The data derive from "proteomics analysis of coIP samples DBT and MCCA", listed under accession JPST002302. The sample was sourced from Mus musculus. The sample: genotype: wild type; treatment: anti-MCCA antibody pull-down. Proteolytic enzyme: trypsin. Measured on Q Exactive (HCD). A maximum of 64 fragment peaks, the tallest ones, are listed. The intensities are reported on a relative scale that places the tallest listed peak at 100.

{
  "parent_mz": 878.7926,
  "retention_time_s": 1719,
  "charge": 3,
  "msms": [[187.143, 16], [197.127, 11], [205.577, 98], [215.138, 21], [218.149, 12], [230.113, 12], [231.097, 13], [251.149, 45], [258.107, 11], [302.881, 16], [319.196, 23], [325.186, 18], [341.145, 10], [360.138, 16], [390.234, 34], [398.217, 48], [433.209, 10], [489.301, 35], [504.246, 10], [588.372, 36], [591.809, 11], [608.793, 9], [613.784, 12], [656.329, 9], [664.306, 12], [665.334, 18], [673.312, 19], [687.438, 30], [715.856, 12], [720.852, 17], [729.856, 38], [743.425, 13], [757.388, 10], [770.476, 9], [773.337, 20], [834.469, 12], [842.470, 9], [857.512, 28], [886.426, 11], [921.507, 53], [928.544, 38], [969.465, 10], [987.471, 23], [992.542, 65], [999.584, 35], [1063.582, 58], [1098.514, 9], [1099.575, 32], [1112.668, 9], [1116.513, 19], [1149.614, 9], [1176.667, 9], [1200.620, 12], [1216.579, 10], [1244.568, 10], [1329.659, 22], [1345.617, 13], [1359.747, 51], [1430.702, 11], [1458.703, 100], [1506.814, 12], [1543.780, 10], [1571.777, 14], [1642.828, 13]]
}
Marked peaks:
218.149	y2
319.196	y3
390.234	y4
489.301	y5
588.372	y6
687.438	y7
834.469	y8
921.507	y9
992.542	y10
1063.582	y11
1176.667	y12
215.138	b2
842.470	b7
1099.575	b9
1200.620	b10
1329.659	b11
665.334	b11^2
1458.703	b12
729.856	b12^2
1571.777	b13
1642.828	b14
770.476	y8-64
857.512	y9-64
928.544	y10-64
999.584	y11-64
1112.668	y12-64
197.127	b2-18
325.186	b3-18
591.809	b10-18^2
656.329	b11-18^2
720.852	b12-18^2
187.143	a2
1430.702	a12
230.113	internal TQ
231.097	internal ET
258.107	internal QE
360.138	internal ETE
433.209	internal SM[+15.9949]VV
Best candidate: ITQETIRQETEEIAASM[+15.9949]VVVATAK
Match probability: 99%
Monoisotopic mass: 2633.3582 Da
Error: -0.8 ppm
Backbone bonds with an ion: 16 of 23
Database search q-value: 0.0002
Protein: Titin (Ttn, A2ASS6)
Species: Mus musculus
Neutral mass: 2633.356 Da